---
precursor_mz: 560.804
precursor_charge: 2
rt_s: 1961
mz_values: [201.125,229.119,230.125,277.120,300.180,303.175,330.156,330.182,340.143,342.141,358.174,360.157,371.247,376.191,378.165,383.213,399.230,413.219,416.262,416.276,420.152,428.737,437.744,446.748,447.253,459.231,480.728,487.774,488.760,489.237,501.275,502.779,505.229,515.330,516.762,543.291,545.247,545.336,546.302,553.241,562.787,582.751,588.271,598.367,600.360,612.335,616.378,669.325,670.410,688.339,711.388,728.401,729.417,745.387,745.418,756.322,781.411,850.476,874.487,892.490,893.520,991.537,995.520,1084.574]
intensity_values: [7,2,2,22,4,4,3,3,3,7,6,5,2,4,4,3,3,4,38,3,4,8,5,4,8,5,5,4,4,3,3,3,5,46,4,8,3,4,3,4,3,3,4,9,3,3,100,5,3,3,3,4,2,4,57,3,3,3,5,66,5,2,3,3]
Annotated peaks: 303.175: y(2) +QR, 416.262: y(3) +L, 515.330: y(4) +V, 616.378: y(5) +T, 745.418: y(6) +E, 892.490: y(7) +F, 446.748: y(7)^2, 229.119: b(2) +EV, 376.191: b(3) +F, 505.229: b(4) +E, 598.367: y(5)-18, 300.180: y(5)-17^2, 728.401: y(6)-17, 874.487: y(7)-18, 437.744: y(7)-18^2, 487.774: y(8)-17^2, 358.174: b(3)-18, 588.271: b(5)-18, 201.125: a(2), 277.120: internal-FE, 360.157: internal-FET-18, 378.165: internal-FET
ID: EVFETVLQR
Est. probability: 0.99
Share of listed intensity explained: 72%
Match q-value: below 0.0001
Source protein: PtsN, PTS system, nitrogen regulatory IIA component (ptsN, Q57FL5)
Species: Brucella abortus
Precursor neutral mass: 1119.593 Da
Order taken from the database: E1-V2, Q8-R9

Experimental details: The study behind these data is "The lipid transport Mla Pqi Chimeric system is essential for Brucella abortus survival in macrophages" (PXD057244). Source organism: Brucella abortus. Experimental condition: material: cell lysate; extract: Strep-tag affinity pull-down of MpcA (MagStrep XT beads). Digest: trypsin. The mass spectrometer used for acquisition was timsTOF Pro.